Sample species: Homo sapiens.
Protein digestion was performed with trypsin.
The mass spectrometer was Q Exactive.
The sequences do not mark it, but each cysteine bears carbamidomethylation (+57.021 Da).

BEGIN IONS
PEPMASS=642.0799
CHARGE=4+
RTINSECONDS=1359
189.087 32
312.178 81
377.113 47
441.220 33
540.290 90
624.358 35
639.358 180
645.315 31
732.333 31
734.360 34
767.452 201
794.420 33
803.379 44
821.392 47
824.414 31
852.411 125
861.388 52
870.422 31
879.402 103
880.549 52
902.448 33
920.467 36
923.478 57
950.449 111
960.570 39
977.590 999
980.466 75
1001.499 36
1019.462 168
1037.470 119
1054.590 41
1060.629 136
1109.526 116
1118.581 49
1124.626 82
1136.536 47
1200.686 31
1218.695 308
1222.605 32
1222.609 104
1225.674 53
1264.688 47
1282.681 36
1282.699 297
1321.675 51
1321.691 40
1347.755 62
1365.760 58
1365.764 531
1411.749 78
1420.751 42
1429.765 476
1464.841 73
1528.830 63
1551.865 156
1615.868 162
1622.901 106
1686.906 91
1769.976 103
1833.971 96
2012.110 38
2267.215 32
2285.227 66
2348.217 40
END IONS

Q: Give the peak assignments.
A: y2 312.178, y3 441.220, y4 540.290, y5 639.358, y6 767.452, y8 977.590, y9 1124.626, y10 1225.674, y11 1282.699, y12 1429.765, y13 1528.830, y14 1615.868, y15 1686.906, y16 1833.971, b3 377.113, b6 732.333, b7 879.402, b8 950.449, b9 1037.470, b10 1136.536, y8-NH3 960.570, y9-CH4SO 1060.629, y11-CH4SO 1218.695, y11-H2O 1264.688, y12-CH4SO 1365.764, y12-H2O 1411.749, y13-CH4SO 1464.841, y14-CH4SO 1551.865, y15-CH4SO 1622.901, y16-CH4SO 1769.976, y18-CH4SO 2012.110, y20-CH4SO 2285.227, b7-H2O 861.388, b9-H2O 1019.462, a2 189.087

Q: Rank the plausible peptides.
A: SECINKFASVFGTM[+15.9949]PLKVVEHR, almost certain, 99%

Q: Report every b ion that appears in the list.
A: b3, b6, b7, b8, b9 and b10.

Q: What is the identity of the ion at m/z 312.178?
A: That peak, m/z 312.178, is y2: the last 2 residues (HR), charge 1+.

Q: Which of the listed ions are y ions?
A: y2, y3, y4, y5, y6, y8, y9, y10, y11, y12, y13, y14, y15 and y16.

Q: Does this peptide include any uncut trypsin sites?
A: missed=2; after K6 and K17.